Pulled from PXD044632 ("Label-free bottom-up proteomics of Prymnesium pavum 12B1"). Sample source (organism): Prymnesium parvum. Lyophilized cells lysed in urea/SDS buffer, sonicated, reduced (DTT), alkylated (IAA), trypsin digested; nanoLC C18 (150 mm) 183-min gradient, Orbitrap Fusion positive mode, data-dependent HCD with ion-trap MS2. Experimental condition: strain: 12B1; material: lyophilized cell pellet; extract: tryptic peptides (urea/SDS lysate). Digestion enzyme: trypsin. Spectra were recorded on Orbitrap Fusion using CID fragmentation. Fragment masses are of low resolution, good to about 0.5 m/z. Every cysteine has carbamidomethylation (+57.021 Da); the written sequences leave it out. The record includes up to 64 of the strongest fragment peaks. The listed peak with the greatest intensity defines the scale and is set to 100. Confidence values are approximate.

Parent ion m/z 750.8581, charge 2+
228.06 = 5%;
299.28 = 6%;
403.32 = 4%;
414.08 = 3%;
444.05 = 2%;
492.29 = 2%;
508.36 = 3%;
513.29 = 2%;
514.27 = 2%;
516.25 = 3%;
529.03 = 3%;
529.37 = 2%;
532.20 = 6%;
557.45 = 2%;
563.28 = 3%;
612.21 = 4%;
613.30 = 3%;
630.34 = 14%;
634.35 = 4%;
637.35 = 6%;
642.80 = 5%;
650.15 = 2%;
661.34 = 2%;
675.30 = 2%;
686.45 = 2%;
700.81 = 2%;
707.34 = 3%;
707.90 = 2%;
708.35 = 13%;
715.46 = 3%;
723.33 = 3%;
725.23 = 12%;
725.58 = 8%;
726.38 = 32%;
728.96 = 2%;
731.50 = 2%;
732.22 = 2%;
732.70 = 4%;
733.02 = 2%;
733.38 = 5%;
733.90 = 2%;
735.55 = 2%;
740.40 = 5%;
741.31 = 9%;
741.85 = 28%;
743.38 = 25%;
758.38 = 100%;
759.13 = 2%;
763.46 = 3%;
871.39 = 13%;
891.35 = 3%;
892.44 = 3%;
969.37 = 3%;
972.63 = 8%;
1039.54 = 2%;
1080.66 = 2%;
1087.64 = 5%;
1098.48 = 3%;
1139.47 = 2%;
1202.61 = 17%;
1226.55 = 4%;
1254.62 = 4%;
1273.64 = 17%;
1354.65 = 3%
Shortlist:
1. NLADDTLPEEQQK | 99%
Monoisotopic mass: 1499.7104 Da | Mass error: -5.8 ppm | Share of listed intensity explained: 76% | Bond coverage: 11 of 12 | Source protein: Malonyl-CoA:ACP transacylase (MAT) domain-containing protein (AB1Y20_004610, A0AB34IYK4) | Position in protein: 55-67 | Organism: Prymnesium parvum | Stretches of unproven order: N1-L2
Peak assignments:
| m/z | ion |
|---|---|
| 228.06 | b2 |
| 299.28 | b3 |
| 403.32 | y3 |
| 414.08 | b4 |
| 529.37 | b5 |
| 532.20 | y4 |
| 612.21 | b6-H2O |
| 630.34 | b6 |
| 637.35 | y11++ |
| 661.34 | y5 |
| 715.46 | a7 |
| 725.23 | b7-H2O |
| 726.38 | b7-NH3 |
| 740.40 | y6-H2O |
| 741.31 | y6-NH3 |
| 741.85 | precursor-H2O++ |
| 743.38 | b7 |
| 758.38 | y6 |
| 871.39 | y7 |
| 969.37 | b9 |
| 972.63 | y8 |
| 1080.66 | b10-H2O |
| 1087.64 | y9 |
| 1098.48 | b10 |
| 1202.61 | y10 |
| 1226.55 | b11 |
| 1273.64 | y11 |
| 1354.65 | b12 |